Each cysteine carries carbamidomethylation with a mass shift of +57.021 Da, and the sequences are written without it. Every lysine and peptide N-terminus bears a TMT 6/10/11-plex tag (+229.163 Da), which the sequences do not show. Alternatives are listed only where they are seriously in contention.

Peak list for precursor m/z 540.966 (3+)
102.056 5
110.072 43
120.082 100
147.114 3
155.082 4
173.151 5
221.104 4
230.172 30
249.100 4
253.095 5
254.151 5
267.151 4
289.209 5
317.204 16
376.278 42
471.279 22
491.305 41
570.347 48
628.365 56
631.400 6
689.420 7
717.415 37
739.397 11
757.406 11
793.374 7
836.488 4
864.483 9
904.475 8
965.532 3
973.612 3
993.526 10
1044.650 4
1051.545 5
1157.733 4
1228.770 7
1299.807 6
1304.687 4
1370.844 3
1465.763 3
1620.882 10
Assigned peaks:
376.278 → y1 +K
491.305 → y2 +D
628.365 → y3 +H
757.406 → y4 +E
904.475 → y5 +F
1051.545 → y6 +F
1304.687 → y9 +PGV
317.204 → b1 +S
471.279 → b3 +PG
570.347 → b4 +V
717.415 → b5 +F
864.483 → b6 +F
993.526 → b7 +E
739.397 → y4-18
289.209 → a1
689.420 → a5
836.488 → a6
965.532 → a7
1620.882 → precursor
155.082 → PG internal
253.095 → HD internal
254.151 → PGV internal
102.056 → imm E
110.072 → imm H
120.082 → imm F
230.172 → cleaved tag
Shortlist:
  SPGVFFEHDK [0.99]
Elemental formula: C70[13C]8H115N15[15N]2O20
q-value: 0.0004
Protein: DNA-directed RNA polymerase subunit beta (rpoB, Q0K606)
Location: 155-164
Species: Cupriavidus necator
Observed mass: 1619.876 Da
Residues the ladder does not order: P2-G3

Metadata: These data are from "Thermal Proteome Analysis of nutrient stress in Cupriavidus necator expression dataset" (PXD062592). organism=Cupriavidus necator H16. The digestion used trypsin. MS instrument: Q Exactive. The software merged each recognised isotope cluster into one peak at charge 1.